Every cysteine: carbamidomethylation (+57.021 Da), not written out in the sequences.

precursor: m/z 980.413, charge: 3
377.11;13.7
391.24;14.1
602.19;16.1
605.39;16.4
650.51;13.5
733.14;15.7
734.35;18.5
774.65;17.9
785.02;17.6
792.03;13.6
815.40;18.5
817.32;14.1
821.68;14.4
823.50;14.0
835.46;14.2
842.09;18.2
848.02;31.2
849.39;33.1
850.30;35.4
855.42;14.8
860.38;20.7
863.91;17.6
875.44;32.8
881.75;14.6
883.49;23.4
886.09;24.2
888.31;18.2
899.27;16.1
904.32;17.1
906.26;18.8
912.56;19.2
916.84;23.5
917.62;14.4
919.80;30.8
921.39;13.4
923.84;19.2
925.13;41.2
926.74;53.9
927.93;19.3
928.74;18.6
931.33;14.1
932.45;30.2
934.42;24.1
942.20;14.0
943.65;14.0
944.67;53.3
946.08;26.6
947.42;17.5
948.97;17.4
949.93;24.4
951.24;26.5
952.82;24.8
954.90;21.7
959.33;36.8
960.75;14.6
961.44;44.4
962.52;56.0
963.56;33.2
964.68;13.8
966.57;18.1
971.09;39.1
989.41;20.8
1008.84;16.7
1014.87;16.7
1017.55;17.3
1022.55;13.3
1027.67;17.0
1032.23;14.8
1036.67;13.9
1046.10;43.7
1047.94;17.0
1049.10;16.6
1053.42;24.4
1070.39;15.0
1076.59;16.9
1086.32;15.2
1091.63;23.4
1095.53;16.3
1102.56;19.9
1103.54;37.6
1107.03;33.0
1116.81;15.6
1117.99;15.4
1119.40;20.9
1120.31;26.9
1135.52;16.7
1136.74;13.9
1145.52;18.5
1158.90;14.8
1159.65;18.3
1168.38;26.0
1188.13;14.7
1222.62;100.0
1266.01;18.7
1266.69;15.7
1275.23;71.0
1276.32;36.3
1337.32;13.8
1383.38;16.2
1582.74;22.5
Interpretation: GDAEKTEEELEEEDDEELDETLSER
How sure: 90%
Molecular formula: C117H183N29O59; Calculated monoisotopic mass: 2938.2211 Da; Matched intensity: 24%; Protein match: Mitochondrial import receptor subunit TOM22 homolog (TOMM22, A0A3Q2LEX1); Organism: Equus caballus
Peaks accounted for: y3 391.24; y5 605.39; y6 734.35; y7 849.39; y8 962.52; y9 1091.63; y15^2+ 919.80; b6 602.19; b10 1102.56; b16^2+ 925.13; b18^2+ 1046.10; b19^2+ 1103.54; b22^2+ 1275.23; b24^2+ 1383.38; b8 or b15^2+ 860.38; y24^3+ or a9 961.44; b9 or b17^2+ 989.41; y8 iso1 963.56

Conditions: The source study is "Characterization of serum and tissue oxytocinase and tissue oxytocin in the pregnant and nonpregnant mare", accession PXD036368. The origin of the sample is Equus caballus. Peptides were produced with trypsin as the protease. Measurements were performed with Orbitrap Fusion as the instrument. Fragment m/z values are accurate only to about 0.5.